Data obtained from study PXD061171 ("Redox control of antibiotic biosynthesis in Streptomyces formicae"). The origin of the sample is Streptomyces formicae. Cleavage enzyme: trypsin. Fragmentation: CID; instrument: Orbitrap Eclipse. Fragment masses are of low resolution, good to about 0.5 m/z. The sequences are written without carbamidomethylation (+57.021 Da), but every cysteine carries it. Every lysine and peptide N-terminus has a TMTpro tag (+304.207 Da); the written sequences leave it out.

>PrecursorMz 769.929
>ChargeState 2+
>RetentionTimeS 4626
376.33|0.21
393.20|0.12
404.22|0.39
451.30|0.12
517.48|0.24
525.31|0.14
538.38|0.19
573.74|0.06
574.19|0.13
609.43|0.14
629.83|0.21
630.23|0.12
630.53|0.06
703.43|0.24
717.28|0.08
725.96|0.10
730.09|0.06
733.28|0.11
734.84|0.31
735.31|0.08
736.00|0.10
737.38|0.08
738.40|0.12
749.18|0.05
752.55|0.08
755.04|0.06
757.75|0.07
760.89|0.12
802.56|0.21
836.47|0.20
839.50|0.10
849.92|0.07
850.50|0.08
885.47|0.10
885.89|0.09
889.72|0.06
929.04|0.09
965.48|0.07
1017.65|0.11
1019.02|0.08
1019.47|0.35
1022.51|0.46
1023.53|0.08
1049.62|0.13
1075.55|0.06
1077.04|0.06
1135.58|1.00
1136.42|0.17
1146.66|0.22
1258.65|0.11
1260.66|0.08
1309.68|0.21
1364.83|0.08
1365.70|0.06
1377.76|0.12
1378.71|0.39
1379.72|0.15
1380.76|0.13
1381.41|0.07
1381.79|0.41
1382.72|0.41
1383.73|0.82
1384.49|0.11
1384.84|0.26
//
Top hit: VIGEVSQEFAR
Match confidence: near certain, 99%
Mods: only the fixed ones
Chemical formula: C62[13C]7H112N16[15N]2O21
Calculated mass: 1537.8425 Da
Backbone bonds with an ion: 9 of 10
Protein: assimilatory sulfite reductase (ferredoxin) (KY5_6347c, A0A291QIU5)
Protein positions: 123-133
Protein's organism: Streptomyces formicae
Precursor neutral mass: 1537.843 Da
Order not fixed by the main ion series: F9-A10
Peak identities: a1 at 376.33; y3 at 393.20; b1 at 404.22; b2 at 517.48; b4 at 703.43; y6 at 737.38; prec-H2O++ at 760.89; b5 at 802.56; y7 at 836.47; b6 at 889.72; y8 at 965.48; b7 at 1017.65; y9 at 1022.51; y9 isotope at 1023.53; y10 at 1135.58; y10 isotope at 1136.42; b8 at 1146.66; b10 at 1364.83; b10 isotope at 1365.70